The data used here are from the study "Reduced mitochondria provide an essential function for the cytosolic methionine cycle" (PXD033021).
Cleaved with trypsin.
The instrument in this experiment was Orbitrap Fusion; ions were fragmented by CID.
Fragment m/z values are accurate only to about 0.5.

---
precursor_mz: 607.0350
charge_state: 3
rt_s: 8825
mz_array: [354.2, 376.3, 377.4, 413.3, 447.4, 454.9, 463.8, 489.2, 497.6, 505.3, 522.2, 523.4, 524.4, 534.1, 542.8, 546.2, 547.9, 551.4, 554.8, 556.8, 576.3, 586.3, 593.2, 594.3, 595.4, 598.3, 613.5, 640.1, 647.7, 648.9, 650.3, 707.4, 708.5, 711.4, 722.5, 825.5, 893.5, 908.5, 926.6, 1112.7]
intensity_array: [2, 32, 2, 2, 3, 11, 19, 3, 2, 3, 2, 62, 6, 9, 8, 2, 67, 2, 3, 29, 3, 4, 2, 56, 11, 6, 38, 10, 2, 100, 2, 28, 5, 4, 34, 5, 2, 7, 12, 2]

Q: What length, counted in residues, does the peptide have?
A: Residues: 12.

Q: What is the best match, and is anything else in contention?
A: [TMT6plex]-APTVLNTWLAFK[TMT6plex]
P(correct): 0.99
Alternative assignments: none found

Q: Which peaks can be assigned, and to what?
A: 376.3 y1 | 523.4 y2 | 594.3 y3 | 707.4 y4 | 354.2 y4^2+ | 893.5 y5 | 447.4 y5^2+ | 554.8 y7^2+ | 598.3 b4 | 825.5 b6 | 413.3 b6^2+ | 926.6 b7 | 463.8 b7^2+ | 1112.7 b8 | 556.8 b8^2+ | 613.5 b9^2+ | 648.9 b10^2+ | 722.5 b11^2+ | 505.3 y2-H2O | 576.3 y3-H2O | 908.5 b7-H2O | 454.9 b7-H2O^2+ | 547.9 b8-H2O^2+ | 640.1 b10-H2O^2+ | 377.4 y1 isotope | 524.4 y2 isotope | 595.4 y3 isotope | 708.5 y4 isotope

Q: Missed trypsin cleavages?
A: None present.

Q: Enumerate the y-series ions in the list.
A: y1, y2, y3, y4, y5 and y7.

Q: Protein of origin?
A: Phosphatidylethanolamine N-methyltransferase (PAPYR_4904, A0ABQ8UNN4), residues 131 to 142.

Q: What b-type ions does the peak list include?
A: b4, b6, b7, b8, b9, b10 and b11.